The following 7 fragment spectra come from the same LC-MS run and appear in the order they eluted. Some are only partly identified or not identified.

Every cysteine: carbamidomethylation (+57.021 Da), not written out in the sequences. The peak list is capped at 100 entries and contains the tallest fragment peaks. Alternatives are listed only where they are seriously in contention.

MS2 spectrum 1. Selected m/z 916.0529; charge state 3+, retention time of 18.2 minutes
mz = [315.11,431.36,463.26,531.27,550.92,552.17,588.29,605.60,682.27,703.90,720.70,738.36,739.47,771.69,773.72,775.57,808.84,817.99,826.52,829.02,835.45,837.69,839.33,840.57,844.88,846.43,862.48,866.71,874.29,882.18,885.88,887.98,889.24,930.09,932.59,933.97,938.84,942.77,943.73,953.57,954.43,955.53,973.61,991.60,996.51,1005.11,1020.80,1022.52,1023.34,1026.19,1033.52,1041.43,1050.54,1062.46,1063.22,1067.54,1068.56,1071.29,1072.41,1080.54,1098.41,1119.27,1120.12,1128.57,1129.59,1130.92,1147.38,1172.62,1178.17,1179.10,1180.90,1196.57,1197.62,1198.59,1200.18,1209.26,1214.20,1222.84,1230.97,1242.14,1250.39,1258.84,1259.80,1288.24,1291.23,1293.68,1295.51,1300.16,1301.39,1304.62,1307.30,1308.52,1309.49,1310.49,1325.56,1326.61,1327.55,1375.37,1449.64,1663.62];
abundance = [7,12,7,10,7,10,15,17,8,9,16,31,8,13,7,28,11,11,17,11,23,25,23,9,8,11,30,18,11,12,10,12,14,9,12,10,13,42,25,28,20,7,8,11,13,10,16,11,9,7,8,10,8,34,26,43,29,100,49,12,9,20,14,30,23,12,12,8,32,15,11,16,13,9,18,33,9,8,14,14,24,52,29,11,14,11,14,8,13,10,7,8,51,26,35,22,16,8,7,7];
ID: KTTCNPCPLGYKEEN[Deamidated]NTGECCGR (doubtful); or KTTCN[Deamidated]PCPLGYKEENNTGECCGR (doubtful)
Peak assignments under the best match:
- 1071.29: y18^2
- 1309.49: y22^2
- 942.77: y16^2
- 1178.17: b20^2
- 738.36: y6
- 862.48: b7
- 1128.57: y19^2
- 953.57: y8
- 775.57: b13^2
- 839.33: y7
- 588.29: b5-NH3
- 1005.11: b17^2
- 552.17: y4
- 1098.41: b19^2
- 1050.54: y9-H2O
- 739.47: y6 isotope
- 1033.52: b18^2
- 463.26: a4

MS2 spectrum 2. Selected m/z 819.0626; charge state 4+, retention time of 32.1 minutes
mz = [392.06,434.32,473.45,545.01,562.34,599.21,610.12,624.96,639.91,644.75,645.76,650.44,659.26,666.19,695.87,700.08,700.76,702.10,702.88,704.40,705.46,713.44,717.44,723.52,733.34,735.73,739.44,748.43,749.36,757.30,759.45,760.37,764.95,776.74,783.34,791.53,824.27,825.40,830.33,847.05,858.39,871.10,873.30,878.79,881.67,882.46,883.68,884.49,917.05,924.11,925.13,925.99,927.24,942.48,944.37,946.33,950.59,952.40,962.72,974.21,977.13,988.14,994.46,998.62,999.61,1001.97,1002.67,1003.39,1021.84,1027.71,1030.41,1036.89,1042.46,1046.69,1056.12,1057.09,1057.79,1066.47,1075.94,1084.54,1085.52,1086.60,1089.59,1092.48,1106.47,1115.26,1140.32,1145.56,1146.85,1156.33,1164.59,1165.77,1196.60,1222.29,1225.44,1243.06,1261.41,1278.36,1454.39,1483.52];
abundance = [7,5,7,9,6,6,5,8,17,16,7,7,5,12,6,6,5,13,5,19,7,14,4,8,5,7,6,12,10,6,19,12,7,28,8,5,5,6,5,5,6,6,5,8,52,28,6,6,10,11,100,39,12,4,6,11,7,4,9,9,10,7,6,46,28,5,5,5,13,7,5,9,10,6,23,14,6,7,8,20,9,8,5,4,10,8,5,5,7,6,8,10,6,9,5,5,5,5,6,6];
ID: LRCN[Deamidated]GDNDCGDFSDEDDCESEPRPPCR (fairly confident)
Chemical formula: C125H189N41O55S4; Bond coverage: 9 of 26; Protein: Complement component C9 (C9, P02748); Location: 117-143
Peak assignments:
- 925.13: y15^2
- 881.67: y14^2
- 998.62: y8 or y16^2
- 776.74: y19^3
- 1056.12: y17^2
- 1084.54: y18^2
- 704.40: y17^3 or b12-H2O^2
- 759.45: y12^2
- 639.91: b11^2
- 713.44: b12^2
- 702.10: y11^2
- 666.19: y16^3
- 946.33: b8
- 1106.47: b9
- 1222.29: y20^2
- 1164.59: y19^2
- 878.79: b15^2
- 1261.41: b11-NH3
- 1278.36: b11

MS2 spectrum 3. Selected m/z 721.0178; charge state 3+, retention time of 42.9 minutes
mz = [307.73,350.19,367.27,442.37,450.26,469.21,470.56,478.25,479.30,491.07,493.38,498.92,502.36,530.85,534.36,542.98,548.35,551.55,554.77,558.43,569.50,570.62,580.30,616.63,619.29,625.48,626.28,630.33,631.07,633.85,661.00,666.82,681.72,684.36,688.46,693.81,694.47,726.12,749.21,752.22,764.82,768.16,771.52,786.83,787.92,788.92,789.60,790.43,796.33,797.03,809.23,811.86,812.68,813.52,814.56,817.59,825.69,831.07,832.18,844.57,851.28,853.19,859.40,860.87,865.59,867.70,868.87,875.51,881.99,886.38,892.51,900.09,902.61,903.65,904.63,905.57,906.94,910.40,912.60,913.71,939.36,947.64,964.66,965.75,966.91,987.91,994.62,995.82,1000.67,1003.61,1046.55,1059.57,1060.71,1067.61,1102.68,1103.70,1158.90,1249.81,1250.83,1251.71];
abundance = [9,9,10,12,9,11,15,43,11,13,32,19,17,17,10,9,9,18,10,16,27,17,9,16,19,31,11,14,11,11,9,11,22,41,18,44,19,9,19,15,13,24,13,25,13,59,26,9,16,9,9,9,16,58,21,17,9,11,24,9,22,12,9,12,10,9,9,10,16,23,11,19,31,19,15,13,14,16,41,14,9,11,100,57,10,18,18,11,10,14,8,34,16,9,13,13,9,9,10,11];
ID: MRPSTDTITVM[Oxidation]VEN[Deamidated]SHGLR (fairly confident)
Chemical formula: C88H149N27O32S2; Bond coverage: 9 of 18
Peak assignments:
- 813.52: y7
- 684.36: y6
- 912.60: y8
- 1059.57: y9
- 493.38: b9-H2O^2
- 902.61: b8
- 625.48: b11^2 or y17^3
- 569.50: y5
- 789.60: b7
- 814.56: y7 isotope
- 903.65: b8 isotope
- 688.46: b6
- 502.36: b9^2
- 1060.71: y9 isotope
- 913.71: y8 isotope
- 630.33: y11^2
- 1003.61: b9
- 1102.68: b10
- 367.27: b3-H2O
- 797.03: b14^2
- 1249.81: b11
- 790.43: b7 isotope

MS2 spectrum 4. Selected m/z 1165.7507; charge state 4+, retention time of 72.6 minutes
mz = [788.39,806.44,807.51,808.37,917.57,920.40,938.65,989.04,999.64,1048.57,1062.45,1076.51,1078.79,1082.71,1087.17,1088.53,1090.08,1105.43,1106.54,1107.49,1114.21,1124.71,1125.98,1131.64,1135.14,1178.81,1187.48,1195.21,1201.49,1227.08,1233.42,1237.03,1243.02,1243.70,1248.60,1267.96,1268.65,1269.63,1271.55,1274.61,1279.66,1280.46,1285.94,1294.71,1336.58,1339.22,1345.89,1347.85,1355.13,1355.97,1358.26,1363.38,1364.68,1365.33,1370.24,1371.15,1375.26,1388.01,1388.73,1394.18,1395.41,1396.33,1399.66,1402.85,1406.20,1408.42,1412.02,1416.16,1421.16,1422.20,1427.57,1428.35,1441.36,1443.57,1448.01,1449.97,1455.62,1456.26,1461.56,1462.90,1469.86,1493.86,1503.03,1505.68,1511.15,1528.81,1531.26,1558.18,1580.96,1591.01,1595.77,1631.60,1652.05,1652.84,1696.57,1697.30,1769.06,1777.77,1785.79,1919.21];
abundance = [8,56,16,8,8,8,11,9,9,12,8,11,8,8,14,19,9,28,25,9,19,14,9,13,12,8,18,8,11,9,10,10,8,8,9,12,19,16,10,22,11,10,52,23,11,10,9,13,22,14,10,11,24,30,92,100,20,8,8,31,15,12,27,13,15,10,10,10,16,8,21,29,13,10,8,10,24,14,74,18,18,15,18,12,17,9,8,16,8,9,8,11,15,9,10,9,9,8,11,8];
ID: MFTTAPDQVDKEDEDFQESNKMHSMNGFMYGNQPGLTMCK with an M+1 precursor (leaning); or MFTTAPDQVDKEDEDFQESNKMHSMN[Deamidated]GFMYGNQPGLTMCK (doubtful)
Protein: Ceruloplasmin (CP, P00450); Location: 599-638
Peak assignments under the best match:
- 1370.24: y35^3
- 806.44: y7
- 1105.43: y10
- 1399.66: y12
- 1268.65: y11
- 1088.53: b10-H2O or y10-NH3
- 807.51: y7 isotope
- 1269.63: y11 isotope
- 1406.20: b24^2
- 1048.57: y9
- 1528.81: b26^2 or y13-H2O
- 999.64: b17^2
- 788.39: y7-H2O

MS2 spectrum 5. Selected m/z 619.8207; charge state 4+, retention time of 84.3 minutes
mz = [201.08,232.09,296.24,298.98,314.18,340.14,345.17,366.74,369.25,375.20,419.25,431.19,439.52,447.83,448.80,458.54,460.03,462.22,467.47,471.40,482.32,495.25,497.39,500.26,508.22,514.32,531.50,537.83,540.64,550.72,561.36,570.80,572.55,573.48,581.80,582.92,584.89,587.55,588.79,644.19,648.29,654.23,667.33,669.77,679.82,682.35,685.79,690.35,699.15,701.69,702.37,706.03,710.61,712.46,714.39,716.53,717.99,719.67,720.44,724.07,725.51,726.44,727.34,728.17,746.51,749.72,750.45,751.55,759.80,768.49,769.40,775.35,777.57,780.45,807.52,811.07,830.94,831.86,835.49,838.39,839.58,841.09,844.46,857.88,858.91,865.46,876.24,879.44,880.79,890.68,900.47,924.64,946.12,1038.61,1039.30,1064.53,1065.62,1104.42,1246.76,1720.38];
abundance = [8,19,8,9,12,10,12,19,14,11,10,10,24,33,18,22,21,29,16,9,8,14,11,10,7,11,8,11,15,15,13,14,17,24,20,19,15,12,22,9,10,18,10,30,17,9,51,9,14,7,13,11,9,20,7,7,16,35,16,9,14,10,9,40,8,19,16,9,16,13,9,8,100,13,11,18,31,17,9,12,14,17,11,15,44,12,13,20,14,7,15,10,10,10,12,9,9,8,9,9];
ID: LFHTNFYDTVGTIQLIN[Deamidated]DHVK (doubtful); or LFHTNFYDTVGTIQ[Deamidated]LINDHVK (doubtful); or GWNRQAGAAGSRMNFRPGVLSSR with an M+1 precursor (doubtful)
Peak assignments under the best match:
- 777.57: y14^2
- 858.91: y15^2
- 719.67: y13^2
- 669.77: y12^2
- 462.22: b7^2
- 699.15: b12^2
- 839.58: y7
- 876.24: b15^2
- 648.29: b11^2
- 1038.61: b8 or b18-H2O^2
- 746.51: b13-H2O^2
- 482.32: b4-NH3

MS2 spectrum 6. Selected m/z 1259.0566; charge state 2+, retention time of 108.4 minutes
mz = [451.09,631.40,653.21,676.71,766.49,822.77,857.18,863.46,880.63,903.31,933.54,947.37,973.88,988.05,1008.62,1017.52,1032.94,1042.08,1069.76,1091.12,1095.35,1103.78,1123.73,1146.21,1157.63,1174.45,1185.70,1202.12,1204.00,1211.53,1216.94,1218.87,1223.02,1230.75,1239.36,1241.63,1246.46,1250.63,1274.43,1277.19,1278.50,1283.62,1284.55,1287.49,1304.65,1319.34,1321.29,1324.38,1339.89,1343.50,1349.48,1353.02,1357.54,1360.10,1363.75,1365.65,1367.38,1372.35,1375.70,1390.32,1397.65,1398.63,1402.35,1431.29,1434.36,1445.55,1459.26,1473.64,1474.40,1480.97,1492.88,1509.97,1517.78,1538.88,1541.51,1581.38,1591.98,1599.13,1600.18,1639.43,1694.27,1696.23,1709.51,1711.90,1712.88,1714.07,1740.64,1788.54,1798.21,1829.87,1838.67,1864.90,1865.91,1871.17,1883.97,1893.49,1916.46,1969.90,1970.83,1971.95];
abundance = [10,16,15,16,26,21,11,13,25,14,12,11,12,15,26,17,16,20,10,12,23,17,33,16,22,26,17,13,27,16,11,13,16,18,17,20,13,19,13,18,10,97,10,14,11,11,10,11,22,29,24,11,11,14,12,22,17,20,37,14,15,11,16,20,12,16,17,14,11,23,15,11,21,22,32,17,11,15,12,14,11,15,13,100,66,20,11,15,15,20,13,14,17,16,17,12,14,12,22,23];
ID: DGFDISGNPW[Dioxidation]ICDQNLSDLYR (fairly confident)
Chemical formula: C108H157N29O39S; Bond coverage: 9 of 20; Protein: Leucine-rich alpha-2-glycoprotein (LRG1, P02750); Location: 292-312
Peak assignments:
- 1711.90: y13
- 1283.62: y10
- 1712.88: y13 isotope
- 1123.73: y9
- 1008.62: y8
- 766.49: y6
- 880.63: y7
- 1042.08: y17^2
- 1865.91: y15-NH3
- 1864.90: b16
- 1969.90: y16
- 1284.55: y10 isotope

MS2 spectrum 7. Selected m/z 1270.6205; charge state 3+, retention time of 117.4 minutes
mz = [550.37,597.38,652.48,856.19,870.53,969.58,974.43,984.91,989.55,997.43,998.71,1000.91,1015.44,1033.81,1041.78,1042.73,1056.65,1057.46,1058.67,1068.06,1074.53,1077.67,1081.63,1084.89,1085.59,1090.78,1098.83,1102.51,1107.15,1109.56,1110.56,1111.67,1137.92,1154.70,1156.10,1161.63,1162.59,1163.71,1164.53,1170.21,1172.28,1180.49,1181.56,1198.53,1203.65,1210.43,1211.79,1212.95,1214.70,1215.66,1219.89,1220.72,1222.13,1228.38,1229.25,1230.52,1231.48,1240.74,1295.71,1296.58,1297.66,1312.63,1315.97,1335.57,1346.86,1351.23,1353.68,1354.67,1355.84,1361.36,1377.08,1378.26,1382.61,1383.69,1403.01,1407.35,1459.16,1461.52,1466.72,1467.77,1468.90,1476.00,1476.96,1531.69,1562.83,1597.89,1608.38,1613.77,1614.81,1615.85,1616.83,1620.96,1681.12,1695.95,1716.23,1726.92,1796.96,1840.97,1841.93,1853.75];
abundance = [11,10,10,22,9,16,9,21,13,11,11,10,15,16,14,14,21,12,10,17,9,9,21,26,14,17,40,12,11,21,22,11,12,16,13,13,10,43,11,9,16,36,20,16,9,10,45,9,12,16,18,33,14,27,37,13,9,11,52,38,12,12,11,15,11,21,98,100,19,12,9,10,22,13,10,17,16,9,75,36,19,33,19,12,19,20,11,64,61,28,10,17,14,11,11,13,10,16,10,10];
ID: FATTFYQHLADSKNDNDN[Deamidated]IFLSPLSISTAFAMTK (tentative); or FATTFYQHLADSKNDN[Deamidated]DNIFLSPLSISTAFAMTK (doubtful); or FATTFYQHLADSKN[Deamidated]DNDNIFLSPLSISTAFAMTK (doubtful); or FATTFYQHLADSKNDNDNIFLSPLSISTAFAMTK with an M+1 precursor (doubtful)
Peak assignments under the best match:
- 1353.68: y13
- 1466.72: y14
- 1613.77: y15
- 1614.81: y15 isotope
- 1295.71: b11
- 1163.71: b20-H2O^2
- 1098.83: b19^2
- 1296.58: b11 isotope
- 1229.25: b21^2
- 1180.49: b10
- 1467.77: y14 isotope
- 1476.00: y27^2
- 1382.61: b12
- 1351.23: y25^2
- 1109.56: b9
- 984.91: b17^2
- 1181.56: b10 isotope
- 1562.83: b28-H2O^2
- 969.58: y9
- 1383.69: b12 isotope
- 1726.92: y16
- 1214.70: y22^2
- 1716.23: b31^2
- 1853.75: b16
- 597.38: y5
- 870.53: b15^2

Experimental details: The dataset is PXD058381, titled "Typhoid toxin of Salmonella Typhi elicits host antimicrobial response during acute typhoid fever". Sample origin: Homo sapiens. The sample: material: blood plasma, immunodepleted of 14 abundant proteins. Cleavage enzyme: trypsin. For these measurements the instrument was LTQ Orbitrap Elite and fragmentation was done by CID. Fragment m/z values are accurate only to about 0.5.